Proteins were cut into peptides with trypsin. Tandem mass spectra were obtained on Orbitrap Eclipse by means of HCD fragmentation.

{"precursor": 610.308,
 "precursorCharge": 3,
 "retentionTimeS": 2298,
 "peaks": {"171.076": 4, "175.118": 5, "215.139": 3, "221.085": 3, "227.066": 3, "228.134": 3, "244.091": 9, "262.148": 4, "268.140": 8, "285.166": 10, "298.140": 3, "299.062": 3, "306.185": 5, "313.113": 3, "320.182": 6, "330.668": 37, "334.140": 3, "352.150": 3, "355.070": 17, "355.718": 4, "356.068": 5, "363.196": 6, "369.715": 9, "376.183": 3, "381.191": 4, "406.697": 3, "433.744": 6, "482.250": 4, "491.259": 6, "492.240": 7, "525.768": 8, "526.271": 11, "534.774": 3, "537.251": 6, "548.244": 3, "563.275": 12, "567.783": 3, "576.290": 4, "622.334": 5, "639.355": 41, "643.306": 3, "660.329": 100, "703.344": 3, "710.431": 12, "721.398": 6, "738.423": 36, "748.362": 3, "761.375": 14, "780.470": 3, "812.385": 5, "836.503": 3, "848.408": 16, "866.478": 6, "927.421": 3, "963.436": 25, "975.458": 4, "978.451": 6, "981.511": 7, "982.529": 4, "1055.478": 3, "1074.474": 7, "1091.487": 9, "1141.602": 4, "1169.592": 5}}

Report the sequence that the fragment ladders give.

With a charge of 3+, the precursor at m/z 610.308 amounts to 1827.902 Da as a neutral molecule.

From the C-terminus, the y series, with water plus one proton (19.018) as its origin:
y1 175.118: +156.100 = R
y2 262.148: +87.030 = S
y3 363.196: +101.048 = T
y4 492.240: +129.044 = E
y5 563.275: +71.035 = A
y6 660.329: +97.054 = P
y7 761.375: +101.046 = T
y8 848.408: +87.033 = S
y9 963.436: +115.028 = D
y10 1091.487: +128.051 = Q
Gap from the last y ion to MH+: 737.42 = a stretch that the mass alone does not identify

b series, reading in from the N-terminus, initial value a proton (1.007):
b2 285.166: +284.159 = maybe Q + R; order not shown
b 526.271: +241.105 = a stretch that the mass alone does not identify
b 639.355: +113.084 = L/I
b 738.423: +99.068 = V
b 866.478: +128.055 = Q
b 981.511: +115.033 = D
b 1169.592: +188.081 = maybe G + M, or S + T; order not shown

These singly charged ions give only part of the sequence: <284.159><241.105>LVQDSTPAETSR. L stands for leucine or isoleucine, which have the same mass.

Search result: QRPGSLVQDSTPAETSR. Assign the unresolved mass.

QR weighs 284.160, for the gap of 284.159.
PGS weighs 241.106, for the gap of 241.105.
The peptide's calculated mass is 1827.908 Da.

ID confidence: high, 99%
Peak labels:
175.118  y1+
228.134  internal-VQ
244.091  internal-QD
262.148  y2+
268.140  b2-NH3+
285.166  b2+
298.140  internal-PAE
320.182  b6++
330.668  y6++
363.196  y3+
369.715  b7++
381.191  y7++
433.744  b8++
482.250  b9-H2O++
491.259  b9++
492.240  y4+
525.768  b10-H2O++
526.271  b5+
534.774  b10++
563.275  y5+
576.290  b11-H2O++
622.334  b6-NH3+
639.355  b6+
643.306  y6-NH3+
660.329  y6+
710.431  a7+
721.398  b7-NH3+
738.423  b7+
761.375  y7+
848.408  y8+
866.478  b8+
963.436  y9+
981.511  b9+
1074.474  y10-NH3+
1091.487  y10+
1169.592  b11+